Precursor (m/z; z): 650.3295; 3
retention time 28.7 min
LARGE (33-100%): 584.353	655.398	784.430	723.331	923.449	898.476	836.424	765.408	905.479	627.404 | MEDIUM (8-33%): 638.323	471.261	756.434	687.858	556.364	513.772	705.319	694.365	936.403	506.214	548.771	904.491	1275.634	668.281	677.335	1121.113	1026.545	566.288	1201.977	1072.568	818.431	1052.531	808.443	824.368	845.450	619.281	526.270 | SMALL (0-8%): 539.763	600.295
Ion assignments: y6+ 723.331 | y7+ 836.424 | y8+ 923.449 | b5+ 471.261 | b6+ 584.353 | b7+ 655.398 | b8+ 784.430 | b9+ 898.476 | b10+ 1026.545 | b10++ 513.772 | y5-NH3+ 619.281 | y6-H2O+ 705.319 | b11-NH3++ 548.771 | a8+ 756.434
Suggested sequence: RVSAGLAENQSLSEAW[+15.9949]SK
Conf.: long shot
Measured neutral mass: 1947.967 Da

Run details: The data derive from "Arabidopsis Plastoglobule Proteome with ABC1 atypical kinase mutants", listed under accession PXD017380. The sample was sourced from Arabidopsis thaliana. Experimental condition: strain: Col-0; time: 2.5 weeks growth; medium: soil, 16 hour photoperiod. The digestion used trypsin. Instrument: Q Exactive.